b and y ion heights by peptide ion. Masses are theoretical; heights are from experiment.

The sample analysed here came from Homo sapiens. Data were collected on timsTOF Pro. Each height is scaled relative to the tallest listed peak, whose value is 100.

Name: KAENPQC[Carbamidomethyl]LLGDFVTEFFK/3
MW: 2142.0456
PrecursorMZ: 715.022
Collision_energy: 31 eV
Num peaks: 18
294.18 6 y2
329.18 35 b3
414.69 62 b7++
443.22 100 b4
471.23 64 b8++
527.77 58 b9++
570.29 76 y4
668.34 49 b6
671.34 52 y5
770.41 49 y6
828.37 30 b7
917.48 5 y7
941.45 12 b8
1032.50 46 y8
1054.54 39 b9
1089.53 38 y9
1202.61 30 y10
1226.58 23 b11

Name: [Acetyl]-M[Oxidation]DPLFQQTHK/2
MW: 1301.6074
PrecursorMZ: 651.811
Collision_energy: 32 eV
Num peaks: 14
284.17 83 y2
305.08 36 b2
385.22 47 y3
402.13 100 b3
513.28 40 y4
515.22 43 b4
641.34 44 y5
662.29 39 b5
788.40 57 y6
901.49 38 y7
918.40 28 b7
998.54 41 y8
1113.57 21 y9
1156.51 25 b9

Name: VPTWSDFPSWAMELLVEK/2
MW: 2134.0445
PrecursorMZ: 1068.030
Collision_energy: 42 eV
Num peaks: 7
375.22 8 y3
484.26 100 b4
686.31 69 b6
730.43 48 y6
833.38 84 b7
861.48 42 y7
1302.68 53 y11

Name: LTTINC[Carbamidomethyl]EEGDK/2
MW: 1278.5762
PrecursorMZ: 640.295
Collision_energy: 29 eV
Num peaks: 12
316.19 64 b3
429.27 37 b4
448.20 21 y4
543.31 29 b5
577.25 27 y5
703.34 24 b6
737.28 39 y6
851.32 100 y7
961.43 18 b8
964.40 38 y8
1065.45 40 y9
1166.50 34 y10

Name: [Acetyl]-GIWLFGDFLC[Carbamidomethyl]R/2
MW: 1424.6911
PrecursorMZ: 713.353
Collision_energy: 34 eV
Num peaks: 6
710.33 89 y5
767.35 77 y6
831.40 94 b7
914.42 100 y7
1027.50 79 y8
1213.58 52 y9

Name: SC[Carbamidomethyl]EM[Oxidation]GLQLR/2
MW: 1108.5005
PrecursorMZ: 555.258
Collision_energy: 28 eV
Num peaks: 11
248.07 37 b2
288.20 56 y2
377.11 50 b3
416.26 73 y3
524.15 66 b4
529.35 38 y4
581.17 72 b5
586.37 100 y5
694.25 79 b6
733.40 41 y6
862.45 75 y7

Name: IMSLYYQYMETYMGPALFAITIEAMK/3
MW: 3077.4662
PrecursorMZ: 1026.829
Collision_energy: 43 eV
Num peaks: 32
278.15 34 y2
332.16 31 b3
349.19 38 y3
403.23 46 y7++
445.25 19 b4
478.23 100 y4
568.82 79 y10++
591.32 33 y5
608.31 45 b5
652.87 47 y12++
681.38 45 y13++
692.36 64 y6
746.90 31 y14++
771.37 32 b6
805.45 26 y7
828.43 50 y15++
876.49 32 y8
878.95 40 y16++
899.43 21 b7
1009.00 50 y18++
1023.55 45 y9
1062.50 12 b8
1136.64 27 y10
1193.54 37 b9
1207.68 17 y11
1304.73 20 y12
1322.58 39 b10
1361.75 20 y13
1423.63 9 b11
1492.79 21 y14
1586.69 23 b12
1655.85 20 y15

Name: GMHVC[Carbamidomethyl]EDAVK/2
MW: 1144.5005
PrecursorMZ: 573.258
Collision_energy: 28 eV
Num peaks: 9
326.13 52 b3
425.20 76 b4
714.27 42 b6
721.32 58 y6
820.39 35 y7
829.30 34 b7
900.33 85 b8
957.45 100 y8
999.40 39 b9

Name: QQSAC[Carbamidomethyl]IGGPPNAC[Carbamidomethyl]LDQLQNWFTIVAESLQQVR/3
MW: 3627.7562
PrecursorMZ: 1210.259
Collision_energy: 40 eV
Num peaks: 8
402.25 60 y3
688.31 100 b6
730.42 52 y6
745.33 80 b7
802.35 73 b8
859.46 44 y7
930.50 58 y8
1110.50 70 b11